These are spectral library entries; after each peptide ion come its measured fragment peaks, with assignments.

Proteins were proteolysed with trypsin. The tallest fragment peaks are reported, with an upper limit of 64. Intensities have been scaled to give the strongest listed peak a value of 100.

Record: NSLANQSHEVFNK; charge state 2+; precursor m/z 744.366
	202.082: 100 (b2)
	315.167: 95 (b3)
	129.102: 77 (y1-H2O)
	820.414: 71
	1000.410: 55
	174.087: 54 (a2)
	147.113: 53 (y1)
	261.154: 52 (y2)
	565.297: 49
	408.225: 31 (y3)
	297.156: 28 (b3-H2O)
	157.061: 23
	1102.515: 22 (y9)
	1174.580: 22
	130.086: 22 (y1-NH3)
	1173.551: 21 (y10)
	860.438: 21 (y7)
	120.081: 20 (F immonium)
	1527.544: 19
	1065.510: 18
	766.345: 17
	110.071: 17 (H immonium)
	712.316: 17
	1080.504: 17 (b10)
	499.206: 15
	358.391: 15
	916.244: 15
	667.280: 15
	425.649: 14
	181.803: 14
	287.170: 14 (a3)
	271.386: 13
	141.103: 12
Conf.: near certain

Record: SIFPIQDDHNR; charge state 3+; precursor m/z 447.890
	173.128: 100 (a2)
	120.081: 50 (F immonium)
	183.149: 31 (internal PI-CO)
	784.332: 25 (y6)
	426.221: 18 (y3)
	201.123: 18 (b2)
	656.277: 13 (y5)
	897.417: 11 (y7)
	217.133: 9 (internal FP-CO)
	245.129: 9 (internal FP)
	128.107: 8
	211.144: 8 (internal PI)
	541.247: 5 (y4)
	767.307: 5 (y6-NH3)
	289.161: 4 (y2)
	175.119: 4 (y1)
	339.202: 4 (internal PIQ)
	101.071: 2 (Q immonium)
	766.324: 2 (y6-H2O)
	110.071: 2 (H immonium)
	103.054: 1
	994.465: 1 (y8)
	876.203: 1
	361.022: 1
	271.374: 1
	124.362: 1
	98.985: 1
	226.861: 1
	655.102: 1
	574.497: 1
	313.570: 1
	105.065: 1
	249.575: 1
Conf.: near certain

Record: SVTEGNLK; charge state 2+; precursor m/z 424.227
	661.350: 100 (y6)
	159.111: 24 (a2)
	187.105: 13 (b2)
	431.260: 12 (y4)
	560.305: 11 (y5)
	829.442: 10
	1269.675: 7
	402.161: 3 (internal TEGN)
	877.465: 3
	231.094: 3 (internal TE)
	847.450: 3 (precursor)
	260.195: 3 (y2)
	515.247: 3
	288.150: 2 (b3)
	203.099: 2
	1005.569: 2
	605.305: 2
	643.340: 2 (y6-H2O)
	487.249: 2
	644.326: 2 (y6-NH3)
	237.121: 2
	542.293: 2 (y5-H2O)
	147.111: 2 (y1)
	197.125: 1
	129.102: 1 (y1-H2O)
	605.283: 1
	357.216: 1 (y3-NH3)
	663.354: 1
	374.240: 1 (y3)
	301.112: 1 (internal EGN)
	671.344: 1
	497.238: 1
	283.100: 1 (internal EGN-H2O)
	438.739: 1
	498.222: 1
Conf.: near certain

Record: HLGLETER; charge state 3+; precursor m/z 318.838
	86.096: 100 (L/I immonium)
	175.119: 57 (y1)
	84.044: 34 (E-H2O immonium)
	72.081: 31
	102.055: 29 (E immonium)
	302.084: 26
	308.171: 26 (b3)
	290.161: 24 (b3-H2O)
	70.065: 22
	110.071: 22 (H immonium)
	106.032: 21
	74.060: 19 (T immonium)
	251.149: 18 (b2)
	84.081: 17
	386.215: 16
	405.209: 15 (y3)
	288.203: 13
	129.102: 13
	143.118: 12 (internal LG-CO)
	421.257: 11 (b4)
	136.076: 10
	516.241: 9 (y4-H2O)
	345.226: 9
	267.116: 9
	134.060: 9
	304.160: 8 (y2)
	92.431: 8
	158.093: 5 (y1-NH3)
	539.331: 5
	102.091: 5
	112.087: 5 (R-NH3 immonium)
	116.071: 4
	223.155: 4 (a2)
	608.352: 4
	131.027: 4
	393.259: 4 (a4)
	69.070: 4
	101.071: 4
	369.225: 4
	147.112: 3
	325.224: 3
	185.165: 3
	107.049: 3
	171.112: 3 (internal LG)
	135.068: 3
	183.114: 3
	438.304: 3
	155.017: 3
	246.366: 3
	157.050: 3
	238.121: 3
	498.235: 2
	130.086: 2
	534.249: 2 (y4)
	934.515: 2
	107.861: 2
	130.051: 2
	66.667: 2
	197.129: 2
	129.112: 2 (R immonium)
	107.086: 2
	126.903: 2
	167.082: 2
Conf.: near certain

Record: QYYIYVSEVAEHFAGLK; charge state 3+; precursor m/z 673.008
	872.464: 100 (y8)
	1187.612: 78 (y11)
	264.135: 53 (a2)
	249.160: 45 (internal YI-CO)
	235.144: 43 (internal YV-CO)
	1028.471: 43 (b8-H2O)
	971.542: 41 (y9)
	277.155: 39 (internal YI)
	713.326: 33 (b5-H2O)
	247.108: 24
	801.422: 23 (y7)
	1189.610: 21
	535.318: 21 (y5)
	246.125: 20
	594.812: 19
	1100.569: 19 (y10)
	438.167: 18 (b3-NH3)
	274.119: 18 (b2-H2O)
	455.193: 17 (b3)
	726.359: 16
	1286.669: 16 (y12)
	1420.838: 15
	388.256: 14 (y4)
	717.371: 14
	263.141: 14 (internal YV)
	336.696: 13 (y6++)
	813.392: 13 (b6-NH3)
	316.151: 13 (internal VSE)
	440.215: 13
	550.277: 12 (b4-H2O)
	686.285: 12
	552.268: 12
	553.920: 12
	219.113: 10 (internal FA)
	350.224: 10
	173.129: 9
	265.928: 9
	211.110: 9
	202.087: 9
	201.124: 9
	330.215: 9
	147.114: 8 (y1)
	145.303: 7
Conf.: near certain